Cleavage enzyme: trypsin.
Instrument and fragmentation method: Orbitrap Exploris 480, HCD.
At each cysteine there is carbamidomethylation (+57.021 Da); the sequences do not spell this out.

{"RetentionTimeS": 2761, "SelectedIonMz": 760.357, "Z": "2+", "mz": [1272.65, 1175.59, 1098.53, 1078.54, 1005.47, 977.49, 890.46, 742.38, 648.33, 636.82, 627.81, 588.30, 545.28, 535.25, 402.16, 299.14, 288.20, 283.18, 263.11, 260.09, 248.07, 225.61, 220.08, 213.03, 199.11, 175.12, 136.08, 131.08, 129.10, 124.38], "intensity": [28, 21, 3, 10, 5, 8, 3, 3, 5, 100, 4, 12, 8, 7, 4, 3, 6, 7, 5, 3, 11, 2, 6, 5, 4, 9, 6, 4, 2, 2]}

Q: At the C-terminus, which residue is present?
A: R, arginine.

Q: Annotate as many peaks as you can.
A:
mz,ion
175.12,y1
199.11,int PT
220.08,a2
248.07,b2
535.25,y5
588.30,y11++
636.82,y12++
648.33,y6
890.46,y8
977.49,y9
1078.54,y10
1175.59,y11
1272.65,y12

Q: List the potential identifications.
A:
1) SCPPTSELLGTSDR - near certain, 99%

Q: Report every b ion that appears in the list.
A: b2.

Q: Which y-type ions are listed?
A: y1, y5, y6, y8, y9, y10, y11 and y12.